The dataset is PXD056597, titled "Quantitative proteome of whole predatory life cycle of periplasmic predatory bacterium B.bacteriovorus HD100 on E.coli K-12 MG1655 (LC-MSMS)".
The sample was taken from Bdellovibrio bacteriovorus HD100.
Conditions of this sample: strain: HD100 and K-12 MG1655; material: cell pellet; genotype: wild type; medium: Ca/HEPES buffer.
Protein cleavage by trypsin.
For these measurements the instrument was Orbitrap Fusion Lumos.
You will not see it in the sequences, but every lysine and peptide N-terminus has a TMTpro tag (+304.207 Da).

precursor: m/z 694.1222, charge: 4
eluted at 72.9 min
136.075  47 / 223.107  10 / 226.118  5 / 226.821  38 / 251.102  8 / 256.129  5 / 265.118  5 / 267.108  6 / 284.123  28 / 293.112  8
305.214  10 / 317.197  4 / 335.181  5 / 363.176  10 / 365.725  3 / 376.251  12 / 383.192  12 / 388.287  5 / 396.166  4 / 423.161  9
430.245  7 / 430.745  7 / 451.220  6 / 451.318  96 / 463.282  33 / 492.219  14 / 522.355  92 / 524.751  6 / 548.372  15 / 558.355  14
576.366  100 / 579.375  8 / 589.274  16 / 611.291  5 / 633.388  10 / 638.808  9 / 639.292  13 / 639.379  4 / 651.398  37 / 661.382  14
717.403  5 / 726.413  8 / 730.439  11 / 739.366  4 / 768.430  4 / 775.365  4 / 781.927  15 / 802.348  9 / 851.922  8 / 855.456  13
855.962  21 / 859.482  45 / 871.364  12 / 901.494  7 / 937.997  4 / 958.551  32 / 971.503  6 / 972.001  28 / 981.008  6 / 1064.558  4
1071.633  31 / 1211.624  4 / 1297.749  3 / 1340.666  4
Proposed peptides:
* ASLPGEVIPQHEFYSYEAK - high
Calculated mass: 2772.4620 Da | Error: -0.8 ppm | Bonds covered: 15 of 18 | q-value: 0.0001 | Protein match: D-alanine--D-alanine ligase (ddl, Q6MQ94) | Species: Bdellovibrio bacteriovorus | Observed mass: 2772.460 Da | Order not shown by the fragments: P4-G5, P9-Q10, S15-Y16
Fragment ions: Y immonium (136.075); internal YS-CO (223.107); internal PQ (226.118); internal YS (251.102); internal YE-CO (265.118); internal HE (267.108); internal PGE (284.123); internal YE (293.112); tag ion (305.214); y3-H2O++ (317.197); internal PQH (363.176); b1+ (376.251); internal PGEV (383.192); y1+ (451.318); b2+ (463.282); internal PQHE (492.219); y2+ (522.355); a3+ (548.372); b3-H2O+ (558.355); b3+ (576.366); y3-H2O+ (633.388); internal PQHEF (639.292); y3+ (651.398); b11++ (717.403); b5+ (730.439); y9++ (739.366); b12++ (781.927); internal PQHEFY (802.348); y11++ (851.922); b13++ (855.456); b13++ iso1 (855.962); b6+ (859.482); y5+ (901.494); b7+ (958.551); b15-H2O++ (971.503); b15-NH3++ (972.001); y6+ (1064.558); b8+ (1071.633); y7+ (1211.624); y8+ (1340.666)